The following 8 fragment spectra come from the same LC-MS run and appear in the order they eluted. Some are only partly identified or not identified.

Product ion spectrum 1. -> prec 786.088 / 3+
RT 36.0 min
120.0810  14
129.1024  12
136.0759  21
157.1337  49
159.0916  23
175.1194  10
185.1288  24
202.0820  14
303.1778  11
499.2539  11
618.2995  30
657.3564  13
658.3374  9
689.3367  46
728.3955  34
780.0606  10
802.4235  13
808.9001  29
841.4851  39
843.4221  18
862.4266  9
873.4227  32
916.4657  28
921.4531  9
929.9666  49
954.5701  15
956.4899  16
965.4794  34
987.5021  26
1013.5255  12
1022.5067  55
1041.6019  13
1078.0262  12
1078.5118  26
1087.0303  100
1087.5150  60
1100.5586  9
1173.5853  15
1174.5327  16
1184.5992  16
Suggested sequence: IRELSDELGSNTSILADLQGPK - 90%
PTMs: none
Theoretical neutral mass: 2355.2282 Da
Observed mass: 2355.242 Da
Labelled peaks:
657.36: y6
728.40: y7 +A
841.49: y8 +L
954.57: y9 +I
1041.60: y10 +S
843.42: b7
956.49: b8 +L
1013.53: b9 +G
1100.56: b10 +S
658.34: b12++ +NT
129.10: y1-H2O

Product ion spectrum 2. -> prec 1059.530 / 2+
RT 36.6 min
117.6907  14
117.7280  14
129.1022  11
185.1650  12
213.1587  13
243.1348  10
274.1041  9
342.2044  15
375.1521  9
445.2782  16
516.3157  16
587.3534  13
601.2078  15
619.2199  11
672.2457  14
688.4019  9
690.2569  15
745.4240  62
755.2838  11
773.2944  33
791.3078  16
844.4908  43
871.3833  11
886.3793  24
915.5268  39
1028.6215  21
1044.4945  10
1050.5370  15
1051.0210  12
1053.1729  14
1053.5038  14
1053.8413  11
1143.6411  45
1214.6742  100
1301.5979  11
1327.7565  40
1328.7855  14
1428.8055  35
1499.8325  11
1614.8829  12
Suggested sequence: TASLNGFDTKIVGSTNDYSK - 60%
Observed mass: 2117.045 Da
Labelled peaks:
871.38: y8
129.10: y1-H2O
1051.02: prec-NH3++

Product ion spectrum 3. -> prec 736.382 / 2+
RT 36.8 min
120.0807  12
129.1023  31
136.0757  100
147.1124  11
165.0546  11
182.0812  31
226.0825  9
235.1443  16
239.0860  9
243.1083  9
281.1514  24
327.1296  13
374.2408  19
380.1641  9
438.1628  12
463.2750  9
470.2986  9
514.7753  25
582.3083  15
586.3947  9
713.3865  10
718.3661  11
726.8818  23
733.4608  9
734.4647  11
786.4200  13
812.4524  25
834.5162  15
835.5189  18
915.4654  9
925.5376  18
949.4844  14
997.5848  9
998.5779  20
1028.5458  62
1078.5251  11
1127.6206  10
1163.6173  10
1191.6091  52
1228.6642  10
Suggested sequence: LEKVGGEVLCYVY - 90%
Observed mass: 1470.749 Da
Labelled peaks:
182.08: y1 +Y
281.15: y2 +V
470.30: b4
713.39: b7 +GGE
812.45: b8 +V
925.54: b9 +L
463.28: b9++
1028.55: b10 +C
514.78: b10++
1191.61: b11 +Y
1163.62: a11
380.16: int. LCY
136.08: Imm-Y

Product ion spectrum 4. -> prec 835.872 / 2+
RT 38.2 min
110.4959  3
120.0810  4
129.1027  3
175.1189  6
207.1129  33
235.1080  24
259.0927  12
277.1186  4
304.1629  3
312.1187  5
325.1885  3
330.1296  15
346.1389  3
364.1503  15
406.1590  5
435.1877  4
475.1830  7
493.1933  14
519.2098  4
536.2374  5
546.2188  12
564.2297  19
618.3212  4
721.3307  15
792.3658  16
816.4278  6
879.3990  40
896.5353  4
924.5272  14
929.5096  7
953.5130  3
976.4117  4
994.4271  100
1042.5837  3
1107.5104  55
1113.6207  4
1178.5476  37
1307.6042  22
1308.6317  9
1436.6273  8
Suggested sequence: SFEEAIDSACNSIER - 90%
Observed mass: 1669.729 Da
Labelled peaks:
175.12: y1 +R
304.16: y2 +E
618.32: y5 +NSI
721.33: y6 +C
792.37: y7 +A
879.40: y8 +S
994.43: y9 +D
1107.51: y10 +I
1178.55: y11 +A
1436.63: y13 +EE
235.11: b2 +SF
364.15: b3 +E
493.19: b4 +E
564.23: b5 +A
976.41: y9-H2O
346.14: b3-H2O
475.18: b4-H2O
546.22: b5-H2O
207.11: a2
536.24: a5
259.09: int. EE
277.12: int. FE
312.12: int. EEA-H2O
330.13: int. EEA
406.16: int. FEE
120.08: Imm-F

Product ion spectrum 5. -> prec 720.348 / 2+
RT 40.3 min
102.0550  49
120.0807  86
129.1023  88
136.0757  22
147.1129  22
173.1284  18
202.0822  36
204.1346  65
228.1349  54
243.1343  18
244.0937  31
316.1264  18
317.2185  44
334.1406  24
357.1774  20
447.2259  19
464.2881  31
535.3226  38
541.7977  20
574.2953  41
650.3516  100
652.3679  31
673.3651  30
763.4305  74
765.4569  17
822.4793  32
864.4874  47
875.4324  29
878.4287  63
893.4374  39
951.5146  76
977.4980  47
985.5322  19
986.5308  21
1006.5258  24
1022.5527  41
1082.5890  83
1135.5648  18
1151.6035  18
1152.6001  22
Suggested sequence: SNNFVDACTDLIK - 90%
Observed mass: 1438.681 Da
Labelled peaks:
147.11: y1 +K
878.43: y8
977.50: y9 +V
202.08: b2 +SN
316.13: b3 +N
129.10: y1-H2O
120.08: Imm-F

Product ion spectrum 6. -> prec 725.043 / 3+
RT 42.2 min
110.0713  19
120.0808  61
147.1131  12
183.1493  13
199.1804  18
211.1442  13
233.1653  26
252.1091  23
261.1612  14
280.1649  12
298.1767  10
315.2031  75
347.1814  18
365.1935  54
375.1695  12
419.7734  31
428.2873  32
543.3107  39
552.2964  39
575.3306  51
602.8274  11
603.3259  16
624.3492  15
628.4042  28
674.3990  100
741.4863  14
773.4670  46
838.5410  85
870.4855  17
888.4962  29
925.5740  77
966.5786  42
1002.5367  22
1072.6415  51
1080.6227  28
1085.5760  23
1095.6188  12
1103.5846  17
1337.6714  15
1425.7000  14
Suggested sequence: IFSACIIDDDPIFVYGTKR - 75%
Observed mass: 2172.107 Da
Labelled peaks:
624.35: y5
870.49: y7 +FV
1080.62: y9 +PI
1425.70: y12 +DDD
261.16: b2 +IF
233.17: a2
120.08: Imm-F

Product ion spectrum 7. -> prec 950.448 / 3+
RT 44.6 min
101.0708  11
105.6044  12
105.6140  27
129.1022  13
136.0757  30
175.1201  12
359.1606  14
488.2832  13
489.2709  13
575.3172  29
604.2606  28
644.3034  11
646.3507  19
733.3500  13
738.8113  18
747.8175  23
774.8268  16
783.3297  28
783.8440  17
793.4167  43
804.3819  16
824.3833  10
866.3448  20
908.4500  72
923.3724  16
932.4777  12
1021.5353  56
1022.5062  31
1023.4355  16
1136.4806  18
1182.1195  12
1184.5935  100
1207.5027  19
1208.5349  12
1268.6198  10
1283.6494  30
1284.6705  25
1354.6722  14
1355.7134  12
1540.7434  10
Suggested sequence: ERC[+71.0371]DAGYGVNATGEAVYLDFASAIER as its M+1 isotope - 90%
Observed mass: 2848.322 Da (M+1 peak)
Labelled peaks:
175.12: y1 +R
488.28: y4 +AIE
575.32: y5 +S
646.35: y6 +A
793.42: y7 +F
908.45: y8 +D
1021.54: y9 +L
1184.59: y10 +Y
1283.65: y11 +V
1540.74: y14 +GEA
866.34: b7
923.37: b8 +G
1136.48: b10 +VN
1207.50: b11 +A
604.26: b11++
747.82: b14++ +TGE
783.33: b15++ +A
738.81: b14-H2O++
774.83: b15-NH3++
136.08: Imm-Y

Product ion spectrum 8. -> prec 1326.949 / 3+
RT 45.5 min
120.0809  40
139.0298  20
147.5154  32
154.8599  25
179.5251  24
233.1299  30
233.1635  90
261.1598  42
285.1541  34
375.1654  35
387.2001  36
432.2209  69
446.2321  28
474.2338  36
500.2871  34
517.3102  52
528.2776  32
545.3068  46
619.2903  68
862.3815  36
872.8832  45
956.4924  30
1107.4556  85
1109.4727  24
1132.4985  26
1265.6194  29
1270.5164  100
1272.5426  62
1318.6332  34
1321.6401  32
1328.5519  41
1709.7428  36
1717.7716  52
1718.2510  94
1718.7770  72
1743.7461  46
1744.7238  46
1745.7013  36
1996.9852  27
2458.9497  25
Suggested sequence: FIGNLPVAQFYHINVDNEYPYN(+0.98)VYGGMQDNGSWR - 30%; FIGNLPVAQFYHIN(+0.98)VDNEYPYNVYGGMQDNGSWR - 10%; FIGNLPVAQFYHINVDN(+0.98)EYPYNVYGGMQDNGSWR - 10%
Observed mass: 3977.825 Da
Labelled peaks under the best match:
619.29: y5
862.38: y7 +QD
1107.46: y10 +GGM
1270.52: y11 +Y
1744.72: y15
872.88: y15++
1717.77: y29++
261.16: b2 +FI
432.22: b4 +GN
545.31: b5 +L
528.28: b5-NH3
233.16: a2
517.31: a5
285.15: int. IGN
120.08: Imm-F

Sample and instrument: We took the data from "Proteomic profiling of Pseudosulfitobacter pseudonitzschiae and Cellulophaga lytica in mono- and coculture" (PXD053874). Species in the dataset: Cellulophaga lytica and Pseudosulfitobacter pseudonitzschiae. The study examines how coculture on agar affects the proteomes of the marine bacteria Pseudosulfitobacter pseudonitzschiae SW and Cellulophaga lytica PlyA2, which interact through microbial hitchhiking. Monocultures of each strain and cocultures were grown on rich marine agar, with four biological replicate plates per condition, and analysed by label-free shotgun proteomics. Cells harvested from RMAR agar plates, lysed in SDS/DTT buffer by sonication, digested using protein aggregation capture on microparticles; nano-LC (nLC1000) Orbitrap Exploris 480 data-dependent MS/MS, label-free quantification with MaxQuant. Experimental condition: material: cells from agar colonies; medium: RMAR agar (1.2% agar). Enzyme: trypsin. Setup: Orbitrap Exploris 480, HCD.